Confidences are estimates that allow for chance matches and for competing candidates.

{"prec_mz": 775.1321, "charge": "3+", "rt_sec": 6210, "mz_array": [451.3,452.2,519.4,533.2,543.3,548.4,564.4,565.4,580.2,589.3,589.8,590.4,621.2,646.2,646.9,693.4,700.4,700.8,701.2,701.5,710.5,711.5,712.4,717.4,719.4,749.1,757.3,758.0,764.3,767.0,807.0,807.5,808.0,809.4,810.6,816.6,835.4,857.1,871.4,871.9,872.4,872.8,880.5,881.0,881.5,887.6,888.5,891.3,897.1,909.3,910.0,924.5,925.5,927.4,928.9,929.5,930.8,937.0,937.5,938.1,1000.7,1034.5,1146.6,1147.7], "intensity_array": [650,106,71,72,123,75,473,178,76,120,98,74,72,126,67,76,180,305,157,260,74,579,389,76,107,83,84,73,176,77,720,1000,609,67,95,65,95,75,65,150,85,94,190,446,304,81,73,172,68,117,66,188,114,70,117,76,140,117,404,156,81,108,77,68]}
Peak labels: 451.3 (y1 +K(tmtpro)), 564.4 (y2 +L), 711.5 (y3 +F), 810.6 (y4 +V), 924.5 (y5 +N), 519.4 (y6++ +I), 719.4 (y10++), 910.0 (y14++), 816.6 (b5), 887.6 (b6 +A), 700.8 (b11++), 807.0 (b13++ +NV), 880.5 (b14++ +F), 937.5 (b15++ +L), 693.4 (y3-H2O), 452.2 (y1 isotope), 565.4 (y2 isotope), 925.5 (y5 isotope)
Peptide: (tmtpro)-LSTPIAGLDNINVFLK(tmtpro) (confidence 0.99)
Modifications: a TMTpro tag on the N-terminus and a TMTpro tag on K16
Precursor mass error: -2.7 ppm
Bonds covered: 9 of 15
Source protein: LIM domain only protein 7 (LMO7, Q8WWI1)
Location: 115-130
Measured neutral mass: 2322.374 Da
Stretches of unproven order: L1-S2, T3-I5, G7-N10

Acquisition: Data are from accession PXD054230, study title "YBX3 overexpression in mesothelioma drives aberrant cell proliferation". The sample was obtained from Homo sapiens. Sample conditions: material: cultured cells; mixed conditions: mesothelioma patient-derived cell lines 7T, 8T, 13T and healthy primary control cells. The digest was prepared with trypsin. The measurements used Orbitrap Fusion Lumos as the mass spectrometer and CID for fragmentation. Expect fragment mass errors of up to 0.5 m/z.